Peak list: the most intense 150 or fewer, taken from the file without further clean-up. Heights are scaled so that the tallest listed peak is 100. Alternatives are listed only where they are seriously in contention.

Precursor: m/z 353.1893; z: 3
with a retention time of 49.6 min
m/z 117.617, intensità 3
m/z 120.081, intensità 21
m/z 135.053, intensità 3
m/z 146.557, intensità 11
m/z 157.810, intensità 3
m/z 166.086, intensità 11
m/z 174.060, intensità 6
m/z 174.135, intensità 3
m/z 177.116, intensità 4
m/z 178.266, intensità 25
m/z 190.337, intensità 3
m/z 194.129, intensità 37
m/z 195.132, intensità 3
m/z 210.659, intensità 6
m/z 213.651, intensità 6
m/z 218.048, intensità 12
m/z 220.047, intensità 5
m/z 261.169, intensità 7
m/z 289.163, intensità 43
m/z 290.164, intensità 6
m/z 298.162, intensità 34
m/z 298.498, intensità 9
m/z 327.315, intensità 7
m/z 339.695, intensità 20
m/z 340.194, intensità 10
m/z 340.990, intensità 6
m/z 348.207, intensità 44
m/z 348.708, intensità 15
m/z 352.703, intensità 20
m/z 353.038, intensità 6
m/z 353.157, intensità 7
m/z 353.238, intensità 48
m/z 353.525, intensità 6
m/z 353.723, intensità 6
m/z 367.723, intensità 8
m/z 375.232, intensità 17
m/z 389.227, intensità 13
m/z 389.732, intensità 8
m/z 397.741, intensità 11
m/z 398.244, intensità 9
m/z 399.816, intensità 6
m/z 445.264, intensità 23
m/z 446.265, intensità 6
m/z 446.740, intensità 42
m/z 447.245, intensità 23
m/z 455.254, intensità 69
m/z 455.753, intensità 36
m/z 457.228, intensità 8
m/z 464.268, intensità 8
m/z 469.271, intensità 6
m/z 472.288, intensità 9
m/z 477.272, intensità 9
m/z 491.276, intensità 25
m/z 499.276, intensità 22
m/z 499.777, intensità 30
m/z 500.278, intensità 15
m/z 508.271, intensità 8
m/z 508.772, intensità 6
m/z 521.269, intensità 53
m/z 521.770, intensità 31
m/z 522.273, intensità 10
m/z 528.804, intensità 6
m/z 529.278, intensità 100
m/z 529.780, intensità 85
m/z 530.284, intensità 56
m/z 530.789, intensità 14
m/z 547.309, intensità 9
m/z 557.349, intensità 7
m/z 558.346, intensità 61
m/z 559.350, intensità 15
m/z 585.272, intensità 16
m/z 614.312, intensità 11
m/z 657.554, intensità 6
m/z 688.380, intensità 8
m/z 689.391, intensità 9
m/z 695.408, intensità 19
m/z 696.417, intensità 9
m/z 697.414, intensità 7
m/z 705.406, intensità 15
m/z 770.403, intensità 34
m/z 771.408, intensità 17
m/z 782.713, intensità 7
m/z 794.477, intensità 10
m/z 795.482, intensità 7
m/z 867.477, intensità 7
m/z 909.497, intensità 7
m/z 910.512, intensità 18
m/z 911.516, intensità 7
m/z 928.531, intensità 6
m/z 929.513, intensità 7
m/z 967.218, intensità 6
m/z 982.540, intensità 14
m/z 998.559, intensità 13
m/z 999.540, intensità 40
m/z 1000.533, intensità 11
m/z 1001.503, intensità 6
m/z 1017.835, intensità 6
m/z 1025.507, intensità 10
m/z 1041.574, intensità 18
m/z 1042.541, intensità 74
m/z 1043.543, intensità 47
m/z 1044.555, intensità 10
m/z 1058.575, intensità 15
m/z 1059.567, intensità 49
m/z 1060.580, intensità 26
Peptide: DRRIHVDF [very high, 99%]
Calculated mass: 1056.5465 Da
Intensity explained: 46%
Cleavages seen: 6 of 7
Protein match: Peptidyl-prolyl cis-trans isomerase-like 4 (PPIL4, Q8WUA2)
Position in protein: 308-315
Protein's organism: Homo sapiens
Observed mass: 1056.546 Da
Residues whose order the peaks leave open: D1-R2
Fragment annotation: [(120.081, "Imm-F"), (166.086, "y1"), (289.163, "c2"), (290.164, "c2 isotope"), (339.695, "b5^2+"), (340.194, "b5^2+ isotope"), (348.207, "c5^2+"), (348.708, "c5^2+ isotope"), (389.227, "b6^2+"), (389.732, "b6^2+ isotope"), (397.741, "c6^2+"), (398.244, "c6^2+ isotope"), (445.264, "c3"), (446.265, "c3 isotope"), (446.740, "b7^2+"), (447.245, "b7^2+ isotope"), (455.254, "c7^2+"), (455.753, "c7^2+ isotope"), (529.278, "precursor^2+"), (529.780, "precursor^2+ isotope"), (530.284, "precursor^2+ 2nd isotope"), (530.789, "precursor^2+ 3rd isotope"), (558.346, "c4"), (559.350, "c4 isotope"), (614.312, "z5"), (695.408, "c5"), (696.417, "c5 isotope"), (697.414, "c5 2nd isotope"), (770.403, "z6"), (771.408, "z6 isotope"), (794.477, "c6"), (795.482, "c6 isotope"), (909.497, "c7")]

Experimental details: The biological source of the sample is Homo sapiens. The analysis was done without digesting the sample with a protease. Dissociation method: EThcD.